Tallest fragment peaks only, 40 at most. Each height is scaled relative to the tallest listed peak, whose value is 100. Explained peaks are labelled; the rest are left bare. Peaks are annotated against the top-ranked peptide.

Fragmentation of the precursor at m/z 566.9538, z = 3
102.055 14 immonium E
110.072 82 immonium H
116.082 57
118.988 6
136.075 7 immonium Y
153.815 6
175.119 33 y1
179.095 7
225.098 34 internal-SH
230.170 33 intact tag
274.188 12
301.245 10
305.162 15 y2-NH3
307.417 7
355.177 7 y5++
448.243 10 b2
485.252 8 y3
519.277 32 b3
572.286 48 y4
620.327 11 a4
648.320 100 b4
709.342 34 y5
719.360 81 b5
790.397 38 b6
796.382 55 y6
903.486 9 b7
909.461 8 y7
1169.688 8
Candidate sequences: {"[+229.1629]-MSAEAALSHSYFR": 0.99}
PTMs: a TMT 6/10/11-plex tag on the N-terminus
Precursor mass error: -0.2 ppm
Matched intensity: 85%
Bond coverage: 10 of 12
Organism: Homo sapiens

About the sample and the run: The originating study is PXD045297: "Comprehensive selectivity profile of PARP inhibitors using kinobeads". Sample species: Homo sapiens. Sample details: material: lysate mix of HEK293, K-562, HepG2 cells and placenta; method: kinobeads pull-down, TMT labelled. Digestion was done with trypsin.